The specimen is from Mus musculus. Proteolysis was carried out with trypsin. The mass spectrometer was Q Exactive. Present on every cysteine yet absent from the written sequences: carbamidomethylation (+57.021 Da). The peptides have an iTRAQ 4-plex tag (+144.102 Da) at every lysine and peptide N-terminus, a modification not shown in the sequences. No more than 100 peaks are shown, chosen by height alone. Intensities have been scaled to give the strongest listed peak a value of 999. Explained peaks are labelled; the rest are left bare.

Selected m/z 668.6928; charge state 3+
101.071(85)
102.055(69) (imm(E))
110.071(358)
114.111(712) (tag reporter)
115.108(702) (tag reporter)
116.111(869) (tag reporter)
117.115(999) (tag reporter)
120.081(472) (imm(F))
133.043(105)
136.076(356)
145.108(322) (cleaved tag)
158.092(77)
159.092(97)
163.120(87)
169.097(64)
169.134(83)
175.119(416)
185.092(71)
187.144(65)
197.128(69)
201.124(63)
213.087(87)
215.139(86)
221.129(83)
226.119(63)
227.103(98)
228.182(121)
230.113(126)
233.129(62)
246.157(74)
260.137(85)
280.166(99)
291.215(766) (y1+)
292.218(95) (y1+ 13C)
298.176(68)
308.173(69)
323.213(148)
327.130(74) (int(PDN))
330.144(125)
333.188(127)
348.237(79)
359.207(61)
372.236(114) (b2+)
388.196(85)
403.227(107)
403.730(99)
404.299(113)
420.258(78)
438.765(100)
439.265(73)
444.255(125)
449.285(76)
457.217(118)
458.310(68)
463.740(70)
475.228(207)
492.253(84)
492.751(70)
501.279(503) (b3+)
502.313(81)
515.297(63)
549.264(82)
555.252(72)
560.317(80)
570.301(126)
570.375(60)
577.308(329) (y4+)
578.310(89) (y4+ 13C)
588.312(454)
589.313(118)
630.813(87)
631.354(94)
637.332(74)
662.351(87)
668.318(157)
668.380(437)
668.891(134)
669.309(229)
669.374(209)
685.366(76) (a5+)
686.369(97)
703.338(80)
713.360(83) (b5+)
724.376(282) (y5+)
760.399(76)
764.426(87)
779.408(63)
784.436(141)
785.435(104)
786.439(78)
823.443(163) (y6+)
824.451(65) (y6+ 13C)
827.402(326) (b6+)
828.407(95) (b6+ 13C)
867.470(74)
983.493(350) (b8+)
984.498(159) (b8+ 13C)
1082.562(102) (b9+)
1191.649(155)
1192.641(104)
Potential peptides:
1) NLEPDNVGVVVFGNDK	0.99
Modifications: only the fixed ones | Chemical formula: C83[13C]6H142N22[15N]2O28 | Theoretical neutral mass: 2003.0567 Da | Matched intensity: 47% | Protein: ATP synthase F(1) complex subunit alpha, mitochondrial (Atp5f1a, Q03265) | Location: 108-123 | Species: Mus musculus | Precursor neutral mass: 2003.057 Da | Order not fixed by the main ion series: N1-L2, P4-D5, V7-G8, G13-D15